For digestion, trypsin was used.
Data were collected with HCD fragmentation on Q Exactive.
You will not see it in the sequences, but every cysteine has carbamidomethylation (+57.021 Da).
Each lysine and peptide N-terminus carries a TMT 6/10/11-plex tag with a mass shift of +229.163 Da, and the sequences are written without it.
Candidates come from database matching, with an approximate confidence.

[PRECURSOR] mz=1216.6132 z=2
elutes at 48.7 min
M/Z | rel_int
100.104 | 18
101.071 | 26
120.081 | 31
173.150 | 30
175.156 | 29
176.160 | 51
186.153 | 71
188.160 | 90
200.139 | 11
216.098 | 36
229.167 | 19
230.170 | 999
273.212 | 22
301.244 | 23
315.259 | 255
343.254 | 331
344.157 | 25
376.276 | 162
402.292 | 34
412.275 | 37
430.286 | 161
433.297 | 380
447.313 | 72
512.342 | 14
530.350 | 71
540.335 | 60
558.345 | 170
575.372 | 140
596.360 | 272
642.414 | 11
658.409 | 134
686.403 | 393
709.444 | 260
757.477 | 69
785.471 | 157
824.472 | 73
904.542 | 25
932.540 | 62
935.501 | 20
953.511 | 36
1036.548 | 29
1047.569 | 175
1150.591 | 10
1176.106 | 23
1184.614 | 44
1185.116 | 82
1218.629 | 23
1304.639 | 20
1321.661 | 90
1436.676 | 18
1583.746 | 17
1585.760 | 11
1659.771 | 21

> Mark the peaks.
376.276 -> y1 | 433.297 -> y2 | 596.360 -> y3 | 709.444 -> y4 | 824.472 -> y5 | 953.511 -> y6 | 343.254 -> b1 | 430.286 -> b2 | 558.345 -> b3 | 686.403 -> b4 | 785.471 -> b5 | 932.540 -> b6 | 1047.569 -> b7 | 1218.629 -> b9 | 935.501 -> y6-H2O | 1036.548 -> y7-CH4SO | 1150.591 -> y8-CH4SO | 1321.661 -> y10-CH4SO | 1436.676 -> y11-CH4SO | 1583.746 -> y12-CH4SO | 412.275 -> b2-H2O | 540.335 -> b3-H2O | 1659.771 -> b13-CH4SO | 315.259 -> a1 | 402.292 -> a2 | 530.350 -> a3 | 658.409 -> a4 | 757.477 -> a5 | 904.542 -> a6 | 1184.614 -> p-CH4SO++ | 216.098 -> internal SQ | 344.157 -> internal SQQ | 101.071 -> imm Q | 120.081 -> imm F | 230.170 -> tag ion | 1185.116 -> p-CH4SO++ 13C

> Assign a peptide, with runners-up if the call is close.
#1 ISQQVFDGNNM[Oxidation]EDIYGK 0.99

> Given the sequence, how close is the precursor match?
m/z (calc) = 1216.6120; error = +1.0 ppm.

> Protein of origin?
Mannose-6-phosphate isomerase (Mpi, Q924M7), residues 220 to 236.

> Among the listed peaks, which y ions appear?
y1, y2, y3, y4, y5 and y6.

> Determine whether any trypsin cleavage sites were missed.
Missed sites: 0.